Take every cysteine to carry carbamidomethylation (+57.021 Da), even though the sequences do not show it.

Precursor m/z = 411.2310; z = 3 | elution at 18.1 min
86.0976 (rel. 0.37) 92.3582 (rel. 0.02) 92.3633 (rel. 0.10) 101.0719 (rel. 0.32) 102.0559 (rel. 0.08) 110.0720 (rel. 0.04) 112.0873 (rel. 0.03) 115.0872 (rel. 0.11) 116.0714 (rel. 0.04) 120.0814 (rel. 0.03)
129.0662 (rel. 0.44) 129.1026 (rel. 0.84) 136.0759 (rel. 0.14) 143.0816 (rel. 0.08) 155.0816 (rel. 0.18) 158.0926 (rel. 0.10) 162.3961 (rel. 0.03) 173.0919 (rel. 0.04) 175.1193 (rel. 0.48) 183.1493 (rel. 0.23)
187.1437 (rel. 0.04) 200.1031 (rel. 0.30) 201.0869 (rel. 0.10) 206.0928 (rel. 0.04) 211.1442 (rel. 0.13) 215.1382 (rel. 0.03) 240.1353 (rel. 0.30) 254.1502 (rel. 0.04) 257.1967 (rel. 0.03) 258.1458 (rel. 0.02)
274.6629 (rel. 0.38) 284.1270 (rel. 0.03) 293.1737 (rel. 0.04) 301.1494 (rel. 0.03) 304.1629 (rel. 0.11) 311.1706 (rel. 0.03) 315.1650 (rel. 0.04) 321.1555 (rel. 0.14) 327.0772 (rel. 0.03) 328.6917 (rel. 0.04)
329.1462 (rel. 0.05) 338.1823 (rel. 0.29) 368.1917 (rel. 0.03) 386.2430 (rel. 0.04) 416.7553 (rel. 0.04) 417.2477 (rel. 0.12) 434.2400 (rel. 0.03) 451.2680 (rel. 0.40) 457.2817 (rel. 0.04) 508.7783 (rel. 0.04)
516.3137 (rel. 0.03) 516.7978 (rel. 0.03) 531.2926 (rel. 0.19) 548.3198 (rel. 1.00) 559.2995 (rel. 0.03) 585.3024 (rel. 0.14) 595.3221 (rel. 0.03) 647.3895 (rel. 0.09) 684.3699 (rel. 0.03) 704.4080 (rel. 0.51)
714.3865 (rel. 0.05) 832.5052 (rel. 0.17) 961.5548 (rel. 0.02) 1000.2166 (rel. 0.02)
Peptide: AGAAEKGVPLYR
Conf.: high, 99%
Alternative assignments: none in contention
Error: -0.7 ppm
Explained intensity: 76%
Backbone bonds with an ion: 10 of 11
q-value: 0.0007
Observed mass: 1230.671 Da
What each peak is:
imm(L/I)	86.10
a2	101.07
imm(E)	102.06
imm(R-NH3)	112.09
AA-CO internal	115.09
b2	129.07
imm(Y)	136.08
AA internal	143.08
y1-NH3	158.09
AE-CO internal	173.09
y1	175.12
PL-CO internal	183.15
b3	200.10
AE internal	201.09
PL internal	211.14
EK-H2O internal	240.14
GVP internal	254.15
EK internal	258.15
y4(2+)	274.66
EKG internal	315.17
y2-NH3	321.16
GAAE internal	329.15
y2	338.18
y7(2+)	416.76
y3-NH3	434.24
y3	451.27
y9(2+)	516.80
y4-NH3	531.29
y4	548.32
b7	585.30
y5	647.39
b8	684.37
y6	704.41
y7	832.51
y8	961.55

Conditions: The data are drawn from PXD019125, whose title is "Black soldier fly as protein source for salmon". Sample organism: Salmo salar. Recorded for this sample: material: skin mucus; time: 7 weeks of feeding. Peptides were generated by digestion with trypsin. Acquisition: HCD on Q Exactive.